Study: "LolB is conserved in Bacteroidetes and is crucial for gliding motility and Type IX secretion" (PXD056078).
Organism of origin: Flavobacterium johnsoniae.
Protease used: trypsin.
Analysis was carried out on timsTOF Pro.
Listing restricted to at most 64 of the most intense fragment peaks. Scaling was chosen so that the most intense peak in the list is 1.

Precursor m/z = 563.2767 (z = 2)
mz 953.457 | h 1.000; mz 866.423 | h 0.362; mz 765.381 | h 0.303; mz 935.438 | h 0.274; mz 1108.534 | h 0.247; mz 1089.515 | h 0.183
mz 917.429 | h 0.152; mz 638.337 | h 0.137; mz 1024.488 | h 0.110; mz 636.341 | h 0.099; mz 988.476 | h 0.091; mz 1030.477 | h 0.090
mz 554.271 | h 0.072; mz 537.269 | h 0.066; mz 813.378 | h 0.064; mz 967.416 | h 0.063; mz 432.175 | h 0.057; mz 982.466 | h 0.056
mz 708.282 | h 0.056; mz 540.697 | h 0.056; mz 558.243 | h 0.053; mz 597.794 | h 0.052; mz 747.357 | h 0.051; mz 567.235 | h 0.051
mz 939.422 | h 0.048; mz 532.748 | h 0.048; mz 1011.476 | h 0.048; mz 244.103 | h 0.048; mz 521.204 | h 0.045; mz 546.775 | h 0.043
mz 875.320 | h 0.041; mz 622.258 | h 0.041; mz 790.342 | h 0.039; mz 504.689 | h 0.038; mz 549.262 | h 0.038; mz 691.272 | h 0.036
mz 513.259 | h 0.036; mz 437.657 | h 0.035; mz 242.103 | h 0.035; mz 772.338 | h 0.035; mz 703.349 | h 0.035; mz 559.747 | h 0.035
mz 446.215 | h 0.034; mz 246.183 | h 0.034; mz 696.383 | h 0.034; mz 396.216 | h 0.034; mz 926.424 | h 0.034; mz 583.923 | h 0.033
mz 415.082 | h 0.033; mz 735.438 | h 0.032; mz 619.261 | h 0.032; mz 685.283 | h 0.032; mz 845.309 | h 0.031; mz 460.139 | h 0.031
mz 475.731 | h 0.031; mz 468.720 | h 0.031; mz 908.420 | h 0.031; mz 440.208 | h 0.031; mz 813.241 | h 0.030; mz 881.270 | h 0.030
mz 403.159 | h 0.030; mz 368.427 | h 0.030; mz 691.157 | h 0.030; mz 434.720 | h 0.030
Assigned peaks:
m/z 246.18: y2
m/z 636.34: y5
m/z 765.38: y6
m/z 866.42: y7
m/z 953.46: y8
m/z 1024.49: y9
m/z 747.36: y6-H2O
m/z 935.44: y8-H2O
m/z 468.72: y8-NH3 2+
m/z 554.27: precursor-H2O 2+
m/z 432.18: internal STEN
Likeliest peptide: TASTENEFVK
Confidence in the match: 0.99
Elemental formula: C48H76N12O19
Calculated mass: 1124.5350 Da
Precursor mass error: +3.4 ppm
Matched intensity: 46%
Protein: Two-component system, NtrC family, response regulator HydG (SAMN05444388_111137, A0A1M5THR4)
Protein positions: 140-149
Precursor neutral mass: 1124.539 Da
Stretches of unproven order: N6-F8, V9-K10